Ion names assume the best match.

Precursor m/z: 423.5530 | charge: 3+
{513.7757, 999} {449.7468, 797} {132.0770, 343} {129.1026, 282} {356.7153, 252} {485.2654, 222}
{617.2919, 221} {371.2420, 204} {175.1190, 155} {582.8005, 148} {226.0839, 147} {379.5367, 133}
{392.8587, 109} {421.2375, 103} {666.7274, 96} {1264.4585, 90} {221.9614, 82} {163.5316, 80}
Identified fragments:
175.1190 y1
226.0839 b2-NH3
356.7153 y6++
371.2420 y3
421.2375 y7++
449.7468 y8++
485.2654 y9++
513.7757 y10++
Top candidate: NQGAGEQGRPVR
Est. probability: 0.99
Molecular formula: C50H85N21O18 | Intensity explained: 64% | Organism: Homo sapiens

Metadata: The sample under study is from Homo sapiens. Experimental condition: strain: MDA-MB-231; material: cell lysate; extract: RNA pull-down with biotinylated antisense probe, on-bead tryptic digest. Peptides were produced with trypsin as the protease. Fragmentation: HCD; instrument: Orbitrap Exploris 480.